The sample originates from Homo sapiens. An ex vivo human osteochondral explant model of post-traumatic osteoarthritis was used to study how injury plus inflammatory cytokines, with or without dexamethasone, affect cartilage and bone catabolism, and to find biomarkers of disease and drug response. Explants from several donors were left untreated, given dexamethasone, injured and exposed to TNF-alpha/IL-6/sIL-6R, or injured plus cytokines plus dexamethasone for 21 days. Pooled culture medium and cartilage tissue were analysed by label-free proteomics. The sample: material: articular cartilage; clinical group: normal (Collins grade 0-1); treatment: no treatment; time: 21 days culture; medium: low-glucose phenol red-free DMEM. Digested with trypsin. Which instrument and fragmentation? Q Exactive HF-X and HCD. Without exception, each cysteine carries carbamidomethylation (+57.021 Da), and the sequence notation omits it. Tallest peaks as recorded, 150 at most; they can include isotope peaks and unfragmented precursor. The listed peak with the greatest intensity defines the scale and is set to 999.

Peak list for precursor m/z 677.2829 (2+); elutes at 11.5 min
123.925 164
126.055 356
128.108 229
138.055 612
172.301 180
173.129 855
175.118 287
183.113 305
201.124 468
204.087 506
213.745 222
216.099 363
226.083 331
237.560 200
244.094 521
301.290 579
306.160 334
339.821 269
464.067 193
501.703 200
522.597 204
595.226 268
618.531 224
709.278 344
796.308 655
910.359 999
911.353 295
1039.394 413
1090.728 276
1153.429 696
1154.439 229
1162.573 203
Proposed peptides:
1. VTNENSNCEMR | 99%
Modifications: only the fixed ones
Elemental formula: C50H84N18O22S2
Monoisotopic mass: 1352.5449 Da
Explained intensity: 59%
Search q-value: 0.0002
Protein match: Cellular communication network factor 6 (CCN6, O95389)
Position in protein: 231-241
Species: Homo sapiens
Residues the ladder does not order: V1-T2, C8-E9
Matched peaks: 175.118 y1+, 306.160 y2+, 595.226 y4+, 709.278 y5+, 796.308 y6+, 910.359 y7+, 1039.394 y8+, 1153.429 y9+, 201.124 b2+, 183.113 b2-H2O+, 173.129 a2+, 216.099 internal TN, 226.083 internal NE-H2O, 244.094 internal NE, 1154.439 y9+ isotope